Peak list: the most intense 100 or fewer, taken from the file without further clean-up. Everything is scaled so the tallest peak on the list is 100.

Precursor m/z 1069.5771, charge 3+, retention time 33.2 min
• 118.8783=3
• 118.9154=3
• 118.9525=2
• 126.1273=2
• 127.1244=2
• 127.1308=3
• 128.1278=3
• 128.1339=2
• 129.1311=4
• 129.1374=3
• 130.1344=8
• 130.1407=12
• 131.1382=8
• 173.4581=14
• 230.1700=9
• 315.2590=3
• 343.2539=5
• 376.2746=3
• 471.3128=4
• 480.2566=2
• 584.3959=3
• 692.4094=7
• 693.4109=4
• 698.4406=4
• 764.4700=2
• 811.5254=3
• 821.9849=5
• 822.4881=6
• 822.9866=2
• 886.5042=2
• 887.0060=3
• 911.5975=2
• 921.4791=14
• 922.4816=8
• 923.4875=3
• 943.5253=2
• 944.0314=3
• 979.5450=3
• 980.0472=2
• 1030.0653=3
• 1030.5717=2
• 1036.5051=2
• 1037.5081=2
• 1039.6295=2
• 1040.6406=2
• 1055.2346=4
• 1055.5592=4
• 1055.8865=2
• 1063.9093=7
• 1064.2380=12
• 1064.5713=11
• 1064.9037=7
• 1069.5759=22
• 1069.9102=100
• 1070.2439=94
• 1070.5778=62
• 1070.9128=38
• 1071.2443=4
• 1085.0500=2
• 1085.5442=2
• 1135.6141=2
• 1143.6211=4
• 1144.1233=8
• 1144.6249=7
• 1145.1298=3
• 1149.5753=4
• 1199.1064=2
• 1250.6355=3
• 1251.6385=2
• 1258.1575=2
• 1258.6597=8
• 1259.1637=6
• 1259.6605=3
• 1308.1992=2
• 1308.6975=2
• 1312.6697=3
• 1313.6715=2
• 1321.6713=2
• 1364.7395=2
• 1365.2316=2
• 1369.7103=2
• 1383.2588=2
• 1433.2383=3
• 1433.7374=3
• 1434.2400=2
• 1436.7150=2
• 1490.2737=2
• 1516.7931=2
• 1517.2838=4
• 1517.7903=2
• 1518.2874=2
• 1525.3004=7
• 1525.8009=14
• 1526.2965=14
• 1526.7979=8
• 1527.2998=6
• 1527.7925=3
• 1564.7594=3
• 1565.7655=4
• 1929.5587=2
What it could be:
  [TMT6plex]-LQLNIVEMK[TMT6plex]DENATLDGGDVLFTGR (prob. 99%)
Modified residues: a TMT 6/10/11-plex tag on the N-terminus and a TMT 6/10/11-plex tag on K9
Calculated monoisotopic mass: 3205.7059 Da
Bonds covered: 15 of 24
Organism: Homo sapiens
Order taken from the database: V6-E7, M8-K9, T14-L15, G17-D19, V20-L21, F22-R25
Peak annotations:
m/z 1069.58: p^3+
m/z 921.48: y9
m/z 130.14: reporter ion
m/z 230.17: cleaved tag
m/z 130.13: reporter ion
m/z 1144.12: b16^2+ isotope
m/z 131.14: reporter ion
m/z 922.48: y9 isotope
m/z 692.41: y6
m/z 1144.62: b16^2+ 2nd isotope
m/z 822.49: b10^2+ isotope
m/z 821.98: b10^2+
m/z 343.25: b1
m/z 471.31: b2
m/z 129.13: reporter ion
m/z 698.44: b4
m/z 1565.77: y15 isotope
m/z 693.41: y6 isotope
m/z 1143.62: b16^2+
m/z 1250.64: y12
m/z 944.03: b12^2+ isotope
m/z 129.14: reporter ion
m/z 127.13: reporter ion
m/z 128.13: reporter ion
m/z 315.26: a1
m/z 1145.13: b16^2+ 3rd isotope
m/z 584.40: b3
m/z 887.01: b11^2+ isotope
m/z 923.49: y9 2nd isotope
m/z 811.53: b5
m/z 1564.76: y15
m/z 943.53: b12^2+
m/z 1036.51: y10
m/z 1258.16: b19^2+
m/z 128.13: reporter ion
m/z 886.50: b11^2+
m/z 127.12: reporter ion
m/z 1039.63: b7
m/z 1040.64: b7 isotope
m/z 764.47: b9^2+
m/z 1037.51: y10 isotope
m/z 126.13: reporter ion
m/z 1251.64: y12 isotope
m/z 822.99: b10^2+ 2nd isotope
m/z 480.26: y4
m/z 1321.67: y13

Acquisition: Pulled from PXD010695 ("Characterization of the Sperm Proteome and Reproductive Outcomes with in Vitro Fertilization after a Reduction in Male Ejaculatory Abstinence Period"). The sample under study is from Homo sapiens. Experimental condition: material: sperm from semen; clinical group: normal. The digestion used trypsin. Acquisition details: instrument Orbitrap Fusion, fragmentation HCD.